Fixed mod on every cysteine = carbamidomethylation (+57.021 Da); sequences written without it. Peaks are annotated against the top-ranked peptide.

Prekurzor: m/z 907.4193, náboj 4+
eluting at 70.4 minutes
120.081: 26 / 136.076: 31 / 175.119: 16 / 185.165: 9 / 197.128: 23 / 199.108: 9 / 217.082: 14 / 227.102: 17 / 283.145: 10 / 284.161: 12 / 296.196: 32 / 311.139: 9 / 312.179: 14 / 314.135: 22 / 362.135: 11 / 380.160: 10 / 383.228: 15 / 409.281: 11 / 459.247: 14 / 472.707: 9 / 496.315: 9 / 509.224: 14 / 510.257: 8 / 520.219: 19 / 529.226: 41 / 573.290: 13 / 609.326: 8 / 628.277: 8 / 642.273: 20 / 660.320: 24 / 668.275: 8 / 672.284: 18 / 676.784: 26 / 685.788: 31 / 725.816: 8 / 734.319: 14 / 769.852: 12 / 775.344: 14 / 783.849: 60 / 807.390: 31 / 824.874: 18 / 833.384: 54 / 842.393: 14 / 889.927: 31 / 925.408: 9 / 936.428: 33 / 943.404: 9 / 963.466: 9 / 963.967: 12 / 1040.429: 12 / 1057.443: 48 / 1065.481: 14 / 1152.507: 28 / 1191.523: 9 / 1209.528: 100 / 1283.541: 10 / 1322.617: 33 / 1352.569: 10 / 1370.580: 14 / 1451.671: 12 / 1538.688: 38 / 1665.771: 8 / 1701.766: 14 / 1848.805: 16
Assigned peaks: 120.081 = immonium F | 136.076 = immonium Y | 175.119 = y1 | 197.128 = int(PV) | 199.108 = int(PE-CO) | 217.082 = int(ES) | 227.102 = int(PE) | 283.145 = int(FY-CO) | 284.161 = int(SPV) | 296.196 = int(PVV) | 311.139 = int(FY) | 312.179 = y2 | 314.135 = int(PES) | 383.228 = int(SPVV) | 409.281 = int(PVVI) | 459.247 = y3 | 509.224 = b4 | 510.257 = int(PESPV) | 520.219 = b9-H2O^2 | 529.226 = b9^2 | 573.290 = y4 | 609.326 = int(PESPVV) | 642.273 = b11^2 | 660.320 = y5 | 672.284 = b5 | 676.784 = b12-H2O^2 | 685.788 = b12^2 | 734.319 = b13^2 | 769.852 = y13^2 | 775.344 = b14-NH3^2 | 783.849 = b14^2 | 807.390 = y6 | 824.874 = b15-NH3^2 | 833.384 = b15^2 | 889.927 = b16^2 | 936.428 = y7 | 943.404 = b8 | 963.466 = b17^2 | 963.967 = b17^2+i | 1040.429 = b9-NH3 | 1057.443 = b9 | 1065.481 = y8 | 1152.507 = y9 | 1191.523 = y10-H2O | 1209.528 = y10 | 1283.541 = b11 | 1322.617 = y11 | 1352.569 = b12-H2O | 1370.580 = b12 | 1451.671 = y12 | 1538.688 = y13 | 1665.771 = b15 | 1701.766 = y14 | 1848.805 = y15
Assignment: [Carbamyl]-GDHRYPSSNPESPVVIFYSEIGSEEFSNFHR (prob. 99%)
Mods: carbamylation on the N-terminus
Elemental formula: C161H228N44O53
Precursor mass error: -0.5 ppm
Cleavages seen: 24 of 30
From protein: UDP-glucose:glycoprotein glucosyltransferase 1 (UGGT1, Q9NYU2)
Precursor neutral mass: 3625.648 Da

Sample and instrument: The sample was obtained from Homo sapiens. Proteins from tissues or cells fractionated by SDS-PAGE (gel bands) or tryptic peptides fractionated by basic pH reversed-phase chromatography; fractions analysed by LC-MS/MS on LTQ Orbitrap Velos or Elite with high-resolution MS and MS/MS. Sample details: clinical group: histologically normal; time: adult; material: CD4+ T cells; extract: basic reversed-phase peptide fractionation; method: basic reversed-phase fractionation, LTQ Orbitrap Elite; fraction: 24. The proteins had been digested by trypsin. The peptide ions were fragmented by HCD.